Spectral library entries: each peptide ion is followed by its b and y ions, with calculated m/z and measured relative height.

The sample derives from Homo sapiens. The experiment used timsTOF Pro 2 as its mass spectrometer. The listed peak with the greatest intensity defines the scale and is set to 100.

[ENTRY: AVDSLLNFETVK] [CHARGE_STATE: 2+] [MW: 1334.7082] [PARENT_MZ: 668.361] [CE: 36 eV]
#Peak m/z | Abund | Annotation
347.229 | 52 | y3
373.172 | 35 | b4
476.271 | 31 | y4
623.340 | 54 | y5
737.383 | 67 | y6
850.467 | 100 | y7
860.451 | 32 | b8
963.551 | 22 | y8
1050.583 | 46 | y9
1165.610 | 23 | y10
$$$$

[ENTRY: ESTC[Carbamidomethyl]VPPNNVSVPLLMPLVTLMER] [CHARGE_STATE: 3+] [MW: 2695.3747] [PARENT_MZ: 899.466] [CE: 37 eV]
#Peak m/z | Abund | Annotation
318.130 | 47 | b3
435.202 | 93 | y3
478.160 | 29 | b4
479.773 | 100 | y8(2+)
548.286 | 34 | y4
577.229 | 63 | b5
649.334 | 34 | y5
674.281 | 39 | b6
706.904 | 92 | y12(2+)
885.377 | 36 | b8
958.539 | 34 | y8
1060.584 | 51 | y19(2+)
1185.521 | 29 | b11
1202.664 | 21 | y10
1284.589 | 31 | b12
1315.748 | 29 | y11
1598.901 | 15 | y14
$$$$

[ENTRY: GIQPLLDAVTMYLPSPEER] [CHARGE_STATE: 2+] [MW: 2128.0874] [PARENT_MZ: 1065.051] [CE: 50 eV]
#Peak m/z | Abund | Annotation
509.308 | 45 | b5
622.392 | 58 | b6
714.342 | 43 | y6
737.419 | 100 | b7
808.456 | 13 | b8
827.426 | 14 | y7
907.525 | 46 | b9
990.489 | 32 | y8
1008.572 | 30 | b10
1121.530 | 54 | y9
1222.577 | 42 | y10
1415.760 | 20 | b13
1620.794 | 10 | y14
$$$$

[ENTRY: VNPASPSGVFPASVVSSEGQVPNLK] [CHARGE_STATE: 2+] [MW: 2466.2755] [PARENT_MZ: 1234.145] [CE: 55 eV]
#Peak m/z | Abund | Annotation
471.293 | 100 | y4
570.361 | 42 | y5
653.325 | 27 | b7
710.347 | 28 | b8
755.441 | 27 | y7
809.415 | 67 | b9
1058.548 | 28 | y10
1256.684 | 63 | y12
$$$$

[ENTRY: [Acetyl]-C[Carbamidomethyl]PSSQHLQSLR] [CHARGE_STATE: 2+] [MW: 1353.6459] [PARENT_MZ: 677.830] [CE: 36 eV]
#Peak m/z | Abund | Annotation
288.203 | 16 | y2
375.235 | 35 | y3
474.165 | 10 | b4
602.224 | 15 | b5
616.378 | 100 | y5
739.283 | 4 | b6
753.437 | 73 | y6
980.425 | 9 | b8
1067.458 | 6 | b9
$$$$

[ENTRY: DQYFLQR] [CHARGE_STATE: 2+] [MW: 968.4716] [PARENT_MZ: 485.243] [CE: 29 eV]
#Peak m/z | Abund | Annotation
244.093 | 19 | b2
303.178 | 4 | y2
407.156 | 48 | b3
416.262 | 73 | y3
563.330 | 55 | y4
726.393 | 100 | y5
$$$$

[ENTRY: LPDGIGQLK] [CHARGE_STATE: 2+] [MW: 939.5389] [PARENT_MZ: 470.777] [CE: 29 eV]
#Peak m/z | Abund | Annotation
260.197 | 24 | y2
383.193 | 18 | b4
388.255 | 16 | y3
445.277 | 71 | y4
496.277 | 21 | b5
615.382 | 59 | y6
681.357 | 14 | b7
730.409 | 100 | y7
794.441 | 21 | b8
827.462 | 46 | y8
$$$$

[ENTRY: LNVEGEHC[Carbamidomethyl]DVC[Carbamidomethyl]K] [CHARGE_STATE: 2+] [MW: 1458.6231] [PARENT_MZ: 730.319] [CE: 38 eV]
#Peak m/z | Abund | Annotation
228.134 | 63 | b2
307.143 | 52 | y2
327.203 | 24 | b3
406.212 | 63 | y3
456.245 | 38 | b4
521.239 | 26 | y4
642.309 | 27 | b6
681.269 | 41 | y5
779.368 | 14 | b7
818.328 | 35 | y6
939.399 | 15 | b8
947.371 | 12 | y7
1004.392 | 56 | y8
1054.426 | 3 | b9
1133.435 | 100 | y9
1153.494 | 35 | b10
1232.503 | 34 | y10
1313.525 | 12 | b11
1346.546 | 31 | y11
$$$$